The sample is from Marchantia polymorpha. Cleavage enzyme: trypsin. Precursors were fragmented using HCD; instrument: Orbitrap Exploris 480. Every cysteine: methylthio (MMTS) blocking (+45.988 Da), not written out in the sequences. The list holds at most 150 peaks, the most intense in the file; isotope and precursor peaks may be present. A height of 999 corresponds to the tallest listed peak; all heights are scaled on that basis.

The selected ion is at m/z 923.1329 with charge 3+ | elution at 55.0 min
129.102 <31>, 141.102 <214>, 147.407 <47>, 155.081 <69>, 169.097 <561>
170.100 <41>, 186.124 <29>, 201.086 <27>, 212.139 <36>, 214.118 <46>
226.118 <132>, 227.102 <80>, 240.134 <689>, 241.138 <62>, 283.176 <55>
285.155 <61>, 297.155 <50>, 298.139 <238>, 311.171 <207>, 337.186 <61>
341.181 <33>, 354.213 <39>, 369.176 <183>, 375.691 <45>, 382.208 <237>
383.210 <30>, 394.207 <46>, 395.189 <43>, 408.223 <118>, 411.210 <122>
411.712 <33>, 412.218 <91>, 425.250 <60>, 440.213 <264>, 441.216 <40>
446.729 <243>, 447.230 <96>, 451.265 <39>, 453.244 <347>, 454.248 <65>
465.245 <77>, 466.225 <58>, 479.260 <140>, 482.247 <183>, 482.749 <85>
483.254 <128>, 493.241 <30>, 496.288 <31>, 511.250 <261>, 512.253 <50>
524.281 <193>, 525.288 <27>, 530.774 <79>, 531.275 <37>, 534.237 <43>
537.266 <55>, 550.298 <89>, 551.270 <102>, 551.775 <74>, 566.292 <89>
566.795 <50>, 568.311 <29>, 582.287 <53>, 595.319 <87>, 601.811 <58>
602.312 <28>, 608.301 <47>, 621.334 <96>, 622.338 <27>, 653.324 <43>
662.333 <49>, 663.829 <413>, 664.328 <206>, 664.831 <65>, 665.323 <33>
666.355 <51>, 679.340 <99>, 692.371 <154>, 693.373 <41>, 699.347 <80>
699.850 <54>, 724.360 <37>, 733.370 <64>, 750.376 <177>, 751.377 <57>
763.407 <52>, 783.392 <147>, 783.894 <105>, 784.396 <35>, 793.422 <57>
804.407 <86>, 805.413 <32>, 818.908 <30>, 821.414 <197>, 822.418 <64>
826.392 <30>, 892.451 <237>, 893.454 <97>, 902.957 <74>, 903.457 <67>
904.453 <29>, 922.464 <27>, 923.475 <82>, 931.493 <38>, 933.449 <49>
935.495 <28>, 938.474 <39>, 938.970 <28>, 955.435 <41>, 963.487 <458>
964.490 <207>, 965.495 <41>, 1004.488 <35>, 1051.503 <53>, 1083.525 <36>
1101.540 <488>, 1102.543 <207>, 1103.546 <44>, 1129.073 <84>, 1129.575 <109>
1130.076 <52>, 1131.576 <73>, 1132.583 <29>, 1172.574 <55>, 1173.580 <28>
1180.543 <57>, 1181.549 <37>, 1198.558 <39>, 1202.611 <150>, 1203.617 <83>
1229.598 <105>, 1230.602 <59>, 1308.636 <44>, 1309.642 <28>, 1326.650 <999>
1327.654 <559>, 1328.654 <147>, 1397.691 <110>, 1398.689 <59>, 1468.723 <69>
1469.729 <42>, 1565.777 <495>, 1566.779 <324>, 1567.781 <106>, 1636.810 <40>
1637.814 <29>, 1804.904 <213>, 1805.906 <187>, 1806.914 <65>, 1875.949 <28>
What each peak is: 534.237 is y4; 662.333 is y5; 733.370 is y6; 804.407 is y7; 933.449 is y8; 1004.488 is y9; 1101.540 is y10; 551.270 is y10++; 1172.574 is y11; 1229.598 is y12; 1326.650 is y13; 663.829 is y13++; 1397.691 is y14; 699.347 is y14++; 1468.723 is y15; 1565.777 is y16; 783.392 is y16++; 1636.810 is y17; 818.908 is y17++; 1804.904 is y19; 902.957 is y19++; 1875.949 is y20; 938.474 is y20++; 1129.073 is y25++; 169.097 is b2; 298.139 is b3; 369.176 is b4; 440.213 is b5; 511.250 is b6; 608.301 is b7; 679.340 is b8; 750.376 is b9; 821.414 is b10; 892.451 is b11; 963.487 is b12; 1131.576 is b14; 1202.611 is b15; 129.102 is y1-H2O; 1083.525 is y10-H2O; 1308.636 is y13-H2O; 493.241 is b6-H2O; 141.102 is a2; 341.181 is a4; 412.218 is a5; 483.254 is a6; 793.422 is a10; 935.495 is a12; 155.081 is int. PG; 201.086 is int. EA; 214.118 is int. AAA; 226.118 is int. APG; 227.102 is int. PE; 240.134 is int. AAP; 285.155 is int. AAAA; 297.155 is int. AAPG; 311.171 is int. AAAP; 337.186 is int. PAAP; 382.208 is int. PAAAA; 394.207 is int. PAAPG; 408.223 is int. PAAPA; 453.244 is int. PAAAAA; 465.245 is int. PAAPGA; 479.260 is int. PAAPAA; 537.266 is int. PEAAAP; 568.311 is int. PAEAAK; 170.100 is b2 iso1; 241.138 is int. AAP iso1; 383.210 is int. PAAAA iso1; 441.216 is b5 iso1; 454.248 is int. PAAAAA iso1; 512.253 is b6 iso1; 551.775 is y10++ iso1; 664.328 is y13++ iso1; 664.831 is y13++ iso2; 699.850 is y14++ iso1; 751.377 is b9 iso1; 783.894 is y16++ iso1; 784.396 is y16++ iso2; 805.413 is y7 iso1; 822.418 is b10 iso1; 893.454 is b11 iso1; 903.457 is y19++ iso1; 938.970 is y20++ iso1; 964.490 is b12 iso1; 965.495 is b12 iso2; 1102.543 is y10 iso1; 1103.546 is y10 iso2; 1129.575 is y25++ iso1; 1130.076 is y25++ iso2; 1132.583 is b14 iso1; 1173.580 is y11 iso1; 1203.617 is b15 iso1; 1230.602 is y12 iso1; 1309.642 is y13-H2O iso1; 1327.654 is y13 iso1; 1328.654 is y13 iso2; 1398.689 is y14 iso1; 1469.729 is y15 iso1; 1566.779 is y16 iso1; 1567.781 is y16 iso2; 1637.814 is y17 iso1; 1805.906 is y19 iso1; 1806.914 is y19 iso2
Peptide: APEAAAPAAAAAPAAPAAPGAPAEAAKEEEK (0.50); else PAEAAAPAAAAAPAAPAAPGAPAEAAKEEEK (0.50)